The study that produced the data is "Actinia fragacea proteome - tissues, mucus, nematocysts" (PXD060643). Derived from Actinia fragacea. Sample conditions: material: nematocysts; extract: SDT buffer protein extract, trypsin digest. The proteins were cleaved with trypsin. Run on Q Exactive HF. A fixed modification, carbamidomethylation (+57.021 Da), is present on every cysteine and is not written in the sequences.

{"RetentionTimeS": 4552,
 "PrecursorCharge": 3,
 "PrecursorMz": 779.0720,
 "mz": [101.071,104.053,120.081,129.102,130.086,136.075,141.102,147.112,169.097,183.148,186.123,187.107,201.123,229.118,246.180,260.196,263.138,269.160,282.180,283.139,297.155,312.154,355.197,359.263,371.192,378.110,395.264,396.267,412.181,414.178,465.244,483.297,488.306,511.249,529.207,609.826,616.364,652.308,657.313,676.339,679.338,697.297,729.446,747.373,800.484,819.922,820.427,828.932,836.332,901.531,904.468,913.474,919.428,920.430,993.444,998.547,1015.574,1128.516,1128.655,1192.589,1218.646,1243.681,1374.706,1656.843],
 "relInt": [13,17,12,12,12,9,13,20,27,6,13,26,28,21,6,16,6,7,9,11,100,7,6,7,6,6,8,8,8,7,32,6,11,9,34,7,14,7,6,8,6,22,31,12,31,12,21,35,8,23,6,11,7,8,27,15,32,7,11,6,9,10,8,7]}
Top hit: DVPAQPAPGGAMDINTALQEVLK
Confidence in the match: 0.99
Mods: none
Molecular formula: C101H167N27O34S
Calculated mass: 2334.1889 Da
Precursor mass error: +2.2 ppm
Explained intensity: 72%
Protein: 40S ribosomal protein S12 (LOC116295914, A0A6P8HWH4)
Location: 8-30
Residues whose order the peaks leave open: D1-P3, A4-Q5, P6-A7, P8-M12
Ion assignments:
imm(Q)	101.071
imm(M)	104.053
y1-H2O	129.102
y1-NH3	130.086
internal-PA-CO	141.102
y1	147.112
internal-PA	169.097
a2	187.107
internal-DI-CO	201.123
internal-DI	229.118
y2	260.196
internal-APGG	283.139
internal-PAQ	297.155
b3	312.154
y3	359.263
internal-LQE	371.192
internal-PGGAM	414.178
internal-PAQPA	465.244
y4	488.306
b5	511.249
internal-PGGAMD	529.207
y5	616.364
b7	679.338
y6	729.446
y7	800.484
y16-H2O^2	819.922
y16-H2O^2 M+1	820.427
y16^2	828.932
y8	901.531
y18-NH3^2	904.468
y9-NH3	998.547
y9	1015.574
y10	1128.655
y11	1243.681
y16	1656.843